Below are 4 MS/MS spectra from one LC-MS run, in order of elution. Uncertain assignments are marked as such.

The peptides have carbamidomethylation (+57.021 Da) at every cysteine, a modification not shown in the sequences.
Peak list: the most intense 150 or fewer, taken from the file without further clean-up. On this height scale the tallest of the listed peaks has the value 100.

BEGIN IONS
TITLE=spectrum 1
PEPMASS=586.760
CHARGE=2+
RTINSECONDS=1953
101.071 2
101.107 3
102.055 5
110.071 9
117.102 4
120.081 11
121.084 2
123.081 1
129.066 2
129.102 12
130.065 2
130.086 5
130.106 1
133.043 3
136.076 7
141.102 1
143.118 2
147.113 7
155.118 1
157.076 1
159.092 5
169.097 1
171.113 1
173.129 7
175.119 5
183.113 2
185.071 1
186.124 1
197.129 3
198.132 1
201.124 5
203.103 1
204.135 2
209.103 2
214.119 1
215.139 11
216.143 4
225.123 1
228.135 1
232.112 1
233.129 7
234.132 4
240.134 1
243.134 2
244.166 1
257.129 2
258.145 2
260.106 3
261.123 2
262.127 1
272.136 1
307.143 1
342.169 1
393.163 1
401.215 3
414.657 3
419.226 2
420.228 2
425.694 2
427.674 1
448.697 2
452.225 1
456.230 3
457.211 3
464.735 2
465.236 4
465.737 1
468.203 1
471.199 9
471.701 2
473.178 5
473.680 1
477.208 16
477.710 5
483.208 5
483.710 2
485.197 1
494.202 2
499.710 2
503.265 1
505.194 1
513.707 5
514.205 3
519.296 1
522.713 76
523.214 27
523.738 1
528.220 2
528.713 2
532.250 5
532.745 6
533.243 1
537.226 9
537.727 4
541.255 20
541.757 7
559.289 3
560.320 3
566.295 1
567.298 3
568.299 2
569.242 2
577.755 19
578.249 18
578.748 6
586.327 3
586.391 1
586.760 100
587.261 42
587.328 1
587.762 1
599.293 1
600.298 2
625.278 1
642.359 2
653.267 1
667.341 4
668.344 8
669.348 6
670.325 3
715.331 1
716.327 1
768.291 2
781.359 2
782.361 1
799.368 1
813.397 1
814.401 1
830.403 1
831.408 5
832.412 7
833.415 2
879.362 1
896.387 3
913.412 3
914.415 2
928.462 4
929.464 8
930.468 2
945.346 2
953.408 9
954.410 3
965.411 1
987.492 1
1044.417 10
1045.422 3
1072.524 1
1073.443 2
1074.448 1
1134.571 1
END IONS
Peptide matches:
1. VCNELAMLGK + a calcium ion in place of two protons (+37.947 Da) (site open): 0.75
2. anything else: 0.25
Fragment assignments: 147.113 y1; 204.135 y2; 519.296 y5; 799.368 y7; 913.412 y8; 457.211 y8²⁺; 1073.443 y9; 537.226 y9²⁺; 260.106 b2; 129.102 y1-H2O; 130.086 y1-NH3; 186.124 y2-H2O; 781.359 y7-H2O; 896.387 y8-NH3; 448.697 y8-NH3²⁺; 528.220 y9-H2O²⁺; 528.713 y9-NH3²⁺; 232.112 a2; 577.755 prec-H2O²⁺; 578.249 prec-NH3²⁺; 586.760 prec²⁺; 101.107 immonium K; 133.043 immonium C(cam); 130.106 y1-H2O+i; 537.727 y9²⁺+i; 578.748 prec-NH3²⁺+i; 587.261 prec²⁺+i; 587.762 prec²⁺+2i; 782.361 y7-H2O+i; 914.415 y8+i; 1074.448 y9+i

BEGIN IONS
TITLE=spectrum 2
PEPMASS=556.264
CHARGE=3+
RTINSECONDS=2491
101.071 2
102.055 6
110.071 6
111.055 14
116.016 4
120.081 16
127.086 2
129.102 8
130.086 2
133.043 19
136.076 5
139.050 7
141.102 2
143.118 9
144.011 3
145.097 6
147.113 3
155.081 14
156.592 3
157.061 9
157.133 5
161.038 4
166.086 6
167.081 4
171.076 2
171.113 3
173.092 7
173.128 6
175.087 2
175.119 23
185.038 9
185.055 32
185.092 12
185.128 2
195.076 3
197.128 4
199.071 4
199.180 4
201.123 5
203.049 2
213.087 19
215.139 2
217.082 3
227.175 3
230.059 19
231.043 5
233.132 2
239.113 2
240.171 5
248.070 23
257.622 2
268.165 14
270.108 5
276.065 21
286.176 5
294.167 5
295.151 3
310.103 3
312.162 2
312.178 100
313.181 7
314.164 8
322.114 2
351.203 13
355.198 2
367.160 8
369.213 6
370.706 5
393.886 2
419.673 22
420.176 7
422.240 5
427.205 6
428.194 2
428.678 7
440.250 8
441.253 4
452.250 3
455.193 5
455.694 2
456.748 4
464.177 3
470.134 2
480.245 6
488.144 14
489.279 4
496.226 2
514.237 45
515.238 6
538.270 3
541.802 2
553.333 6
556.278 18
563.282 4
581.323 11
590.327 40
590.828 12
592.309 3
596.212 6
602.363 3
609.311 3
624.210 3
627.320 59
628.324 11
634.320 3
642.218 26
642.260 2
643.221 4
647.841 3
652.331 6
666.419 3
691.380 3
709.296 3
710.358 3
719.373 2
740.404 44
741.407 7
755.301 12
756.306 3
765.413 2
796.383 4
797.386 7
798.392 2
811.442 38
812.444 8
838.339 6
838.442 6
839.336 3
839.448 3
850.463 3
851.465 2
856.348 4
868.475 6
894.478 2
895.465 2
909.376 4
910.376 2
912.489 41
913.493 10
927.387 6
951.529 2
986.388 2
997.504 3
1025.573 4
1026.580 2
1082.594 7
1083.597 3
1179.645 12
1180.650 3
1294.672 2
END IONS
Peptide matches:
1. (+27.99)-CSPDPGLTALLSDHR: 0.20
2. CS(+27.99)PDPGLTALLSDHR: 0.20
3. anything else: 0.60
Localization is not certain.
Fragment assignments (top candidate): 175.119 y1; 312.178 y2; 156.592 y2²⁺; 427.205 y3; 514.237 y4; 257.622 y4²⁺; 627.320 y5; 314.164 y5²⁺; 740.404 y6; 370.706 y6²⁺; 811.442 y7; 912.489 y8; 456.748 y8²⁺; 1025.573 y9; 1082.594 y10; 541.802 y10²⁺; 1179.645 y11; 590.327 y11²⁺; 1294.672 y12; 647.841 y12²⁺; 276.065 b2; 488.144 b4; 642.218 b6; 755.301 b7; 856.348 b8; 927.387 b9; 294.167 y2-H2O; 295.151 y2-NH3; 496.226 y4-H2O; 609.311 y5-H2O; 894.478 y8-H2O; 895.465 y8-NH3; 581.323 y11-H2O²⁺; 470.134 b4-H2O; 624.210 b6-H2O; 838.339 b8-H2O; 909.376 b9-H2O; 161.038 a1; 248.070 a2; 127.086 int. PG-CO; 143.118 int. GL-CO; 145.097 int. TA-CO; 155.081 int. PG; 157.133 int. AL-CO; 167.081 int. SP-H2O; 171.113 int. GL; 173.092 int. TA; 173.128 int. LS-CO; 185.092 int. SP; 185.128 int. AL; 197.128 int. LT-H2O; 199.180 int. LL-CO; 201.123 int. LS; 213.087 int. PD; 215.139 int. LT; 227.175 int. LL; 268.165 int. PGL; 270.108 int. DPG; 286.176 int. LTA; 367.160 int. PDPG; 369.213 int. PGLT; 440.250 int. PGLTA; 480.245 int. PDPGL; 553.333 int. PGLTAL; 110.071 immonium H; 133.043 immonium C(cam); 313.181 y2+i; 441.253 int. PGLTA+i; 515.238 y4+i; 590.828 y11²⁺+i; 628.324 y5+i; 643.221 b6+i; 741.407 y6+i; 756.306 b7+i; 812.444 y7+i; 839.336 b8-H2O+i; 910.376 b9-H2O+i; 913.493 y8+i; 1026.580 y9+i; 1083.597 y10+i; 1180.650 y11+i

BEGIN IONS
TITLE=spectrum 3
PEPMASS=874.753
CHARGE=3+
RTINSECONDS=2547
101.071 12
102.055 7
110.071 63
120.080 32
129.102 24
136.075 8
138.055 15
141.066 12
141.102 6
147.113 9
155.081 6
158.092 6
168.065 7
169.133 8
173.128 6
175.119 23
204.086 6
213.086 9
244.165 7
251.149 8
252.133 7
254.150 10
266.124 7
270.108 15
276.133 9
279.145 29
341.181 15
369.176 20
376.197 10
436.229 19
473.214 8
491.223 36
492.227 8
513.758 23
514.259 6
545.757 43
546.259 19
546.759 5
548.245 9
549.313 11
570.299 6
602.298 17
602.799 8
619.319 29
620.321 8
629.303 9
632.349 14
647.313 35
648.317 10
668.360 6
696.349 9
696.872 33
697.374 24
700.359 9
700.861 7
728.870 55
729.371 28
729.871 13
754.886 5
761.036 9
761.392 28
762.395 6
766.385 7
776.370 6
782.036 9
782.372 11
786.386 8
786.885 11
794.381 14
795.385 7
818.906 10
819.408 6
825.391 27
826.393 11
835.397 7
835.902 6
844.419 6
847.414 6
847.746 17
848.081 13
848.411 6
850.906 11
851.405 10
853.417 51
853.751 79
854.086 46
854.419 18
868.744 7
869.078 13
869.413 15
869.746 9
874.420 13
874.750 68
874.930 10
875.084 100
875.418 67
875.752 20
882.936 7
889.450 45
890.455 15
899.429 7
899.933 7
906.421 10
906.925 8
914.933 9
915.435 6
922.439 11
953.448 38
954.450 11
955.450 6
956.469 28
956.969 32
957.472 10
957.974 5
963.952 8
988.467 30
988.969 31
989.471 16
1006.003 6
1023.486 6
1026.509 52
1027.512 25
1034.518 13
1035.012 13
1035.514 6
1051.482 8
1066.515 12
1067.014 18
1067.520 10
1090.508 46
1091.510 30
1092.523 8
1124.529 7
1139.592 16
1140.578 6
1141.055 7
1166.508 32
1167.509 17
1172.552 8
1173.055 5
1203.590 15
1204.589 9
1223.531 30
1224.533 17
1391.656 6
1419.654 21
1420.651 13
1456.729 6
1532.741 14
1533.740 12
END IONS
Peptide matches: unassigned

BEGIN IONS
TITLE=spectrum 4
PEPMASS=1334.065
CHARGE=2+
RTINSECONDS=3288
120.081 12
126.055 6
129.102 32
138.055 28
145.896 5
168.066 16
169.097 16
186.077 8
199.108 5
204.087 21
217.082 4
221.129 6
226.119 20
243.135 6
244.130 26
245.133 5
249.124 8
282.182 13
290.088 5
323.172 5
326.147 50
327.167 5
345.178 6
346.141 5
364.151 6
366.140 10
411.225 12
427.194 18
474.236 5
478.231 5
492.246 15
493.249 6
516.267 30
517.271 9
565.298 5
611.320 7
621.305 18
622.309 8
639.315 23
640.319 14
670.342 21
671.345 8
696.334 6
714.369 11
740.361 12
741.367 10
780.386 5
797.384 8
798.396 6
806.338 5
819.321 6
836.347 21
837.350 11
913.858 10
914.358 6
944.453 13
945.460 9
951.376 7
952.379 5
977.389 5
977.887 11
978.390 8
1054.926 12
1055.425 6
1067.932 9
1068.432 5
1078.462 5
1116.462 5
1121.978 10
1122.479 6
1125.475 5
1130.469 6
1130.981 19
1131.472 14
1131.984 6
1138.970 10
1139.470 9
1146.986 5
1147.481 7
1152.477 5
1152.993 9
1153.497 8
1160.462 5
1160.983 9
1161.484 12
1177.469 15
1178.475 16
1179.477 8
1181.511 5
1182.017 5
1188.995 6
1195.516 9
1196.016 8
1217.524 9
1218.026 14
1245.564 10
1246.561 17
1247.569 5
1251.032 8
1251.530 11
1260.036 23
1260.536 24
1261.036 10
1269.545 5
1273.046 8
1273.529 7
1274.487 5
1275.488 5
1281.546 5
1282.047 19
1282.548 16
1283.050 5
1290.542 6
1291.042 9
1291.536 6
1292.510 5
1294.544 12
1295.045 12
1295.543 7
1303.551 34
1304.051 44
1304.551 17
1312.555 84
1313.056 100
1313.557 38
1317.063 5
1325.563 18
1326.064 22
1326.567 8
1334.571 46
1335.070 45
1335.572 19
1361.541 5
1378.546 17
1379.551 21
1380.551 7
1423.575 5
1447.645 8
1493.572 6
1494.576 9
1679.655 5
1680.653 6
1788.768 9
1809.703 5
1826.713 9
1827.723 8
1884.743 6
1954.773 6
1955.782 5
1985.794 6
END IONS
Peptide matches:
1. FTDKFTGFWDSNPEDQPTPAIES + a calcium ion in place of two protons (+37.947 Da) (site open): 0.90
Source protein: Apolipoprotein C-III (Apoc3, P33622); Position in protein: 77-99
Fragment assignments: 516.267 y5; 714.369 y7; 249.124 b2; 364.151 b3; 492.246 b4; 639.315 b5; 740.361 b6; 797.384 b7; 944.453 b8; 1245.564 b10; 977.389 b16²⁺; 1281.546 b22²⁺; 217.082 y2-H2O; 346.141 b3-H2O; 474.236 b4-H2O; 621.305 b5-H2O; 1067.932 b18-NH3²⁺; 221.129 a2; 611.320 a5; 1325.563 prec-NH3²⁺; 282.182 int. PAI; 327.167 int. QPT; 345.178 int. TDK; 411.225 int. PAIE; 120.081 immonium F; 493.249 b4+i; 517.271 y5+i; 622.309 b5-H2O+i; 640.319 b5+i; 741.367 b6+i; 945.460 b8+i; 1068.432 b18-NH3²⁺+i; 1326.064 prec-NH3²⁺+i; 1326.567 prec-NH3²⁺+2i

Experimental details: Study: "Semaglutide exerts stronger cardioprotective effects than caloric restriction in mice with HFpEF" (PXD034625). Sample organism: Mus musculus. Aged female mice were fed a high-fat diet with angiotensin II infusion to model HFpEF, then treated with semaglutide, vehicle or pair feeding, and compared with chow controls. Left ventricle and plasma proteomes were measured. Conditions of this sample: material: blood plasma. The proteins were cleaved with trypsin. Fragmentation by HCD.